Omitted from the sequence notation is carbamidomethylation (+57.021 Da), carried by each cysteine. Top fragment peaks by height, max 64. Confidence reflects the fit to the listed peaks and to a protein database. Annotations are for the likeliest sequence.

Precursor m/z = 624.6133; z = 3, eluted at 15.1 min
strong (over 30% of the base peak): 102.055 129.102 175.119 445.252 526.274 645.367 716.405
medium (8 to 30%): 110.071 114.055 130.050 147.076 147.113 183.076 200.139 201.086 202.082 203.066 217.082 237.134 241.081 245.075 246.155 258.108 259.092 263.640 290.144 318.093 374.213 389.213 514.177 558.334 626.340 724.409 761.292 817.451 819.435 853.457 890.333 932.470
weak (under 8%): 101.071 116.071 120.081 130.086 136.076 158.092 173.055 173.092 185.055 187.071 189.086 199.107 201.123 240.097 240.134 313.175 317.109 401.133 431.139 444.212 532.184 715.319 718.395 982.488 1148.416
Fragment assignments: {"y1": 175.119, "y2": 290.144, "y3": 389.213, "y4": 526.274, "y4++": 263.640, "y5++": 313.175, "y6": 724.409, "y7": 853.457, "y8": 982.488, "b1": 130.050, "b2": 201.086, "b4": 444.212, "b7": 761.292, "b8": 890.333, "b10": 1148.416, "y1-NH3": 158.092, "b2-H2O": 183.076, "a1": 102.055, "a2": 173.092, "int DSD": 318.093, "imm. H": 110.071}
Possible identities:
#1 [Acetyl]-SAKDSDDEEEVVHVDR, 99%
Elemental formula: C75H118N22O34
Monoisotopic mass: 1870.8181 Da
Error: -0.0 ppm
Protein match: Syntaxin-1B (STX1B, P61266)
Organism: Homo sapiens

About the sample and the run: The sample is from Homo sapiens. Conditions of this sample: run type: fraction series; material: post-mortem brain tissue; clinical group: dementia; fraction: ERLIC fraction 18. Enzyme: trypsin. Fragmented using HCD.